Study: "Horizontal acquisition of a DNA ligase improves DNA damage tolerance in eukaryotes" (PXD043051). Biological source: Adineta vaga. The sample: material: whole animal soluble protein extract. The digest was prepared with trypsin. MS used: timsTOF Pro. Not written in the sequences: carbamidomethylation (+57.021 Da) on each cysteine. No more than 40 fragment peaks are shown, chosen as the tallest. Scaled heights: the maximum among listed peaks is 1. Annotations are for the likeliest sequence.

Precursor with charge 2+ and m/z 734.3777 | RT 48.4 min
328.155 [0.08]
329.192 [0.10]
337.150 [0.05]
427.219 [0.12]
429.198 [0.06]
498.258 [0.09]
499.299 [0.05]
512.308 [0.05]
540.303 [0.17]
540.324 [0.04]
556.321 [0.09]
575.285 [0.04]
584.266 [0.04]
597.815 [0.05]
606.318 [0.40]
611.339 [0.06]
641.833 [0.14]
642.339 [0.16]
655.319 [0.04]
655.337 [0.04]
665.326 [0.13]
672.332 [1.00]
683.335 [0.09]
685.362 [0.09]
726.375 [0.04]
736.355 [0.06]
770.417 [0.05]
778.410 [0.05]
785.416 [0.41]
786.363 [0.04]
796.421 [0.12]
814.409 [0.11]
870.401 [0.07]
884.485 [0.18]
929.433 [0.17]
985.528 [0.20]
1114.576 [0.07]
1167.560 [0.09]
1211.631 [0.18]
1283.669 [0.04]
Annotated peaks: 575.285 = y5, 672.332 = y6, 785.416 = y7, 884.485 = y8, 985.528 = y9, 1114.576 = y10, 1211.631 = y11, 606.318 = y11++, 641.833 = y12++, 584.266 = b6, 683.335 = b7, 796.421 = b8, 337.150 = b4-NH3, 665.326 = b7-H2O, 778.410 = b8-H2O, 427.219 = internal PETV, 540.303 = internal PETVI, 642.339 = y12++ isotope
Top hit: GQAPETVIPLDDGR
Reliability: 0.99
Modifications: none | Monoisotopic mass: 1466.7365 Da | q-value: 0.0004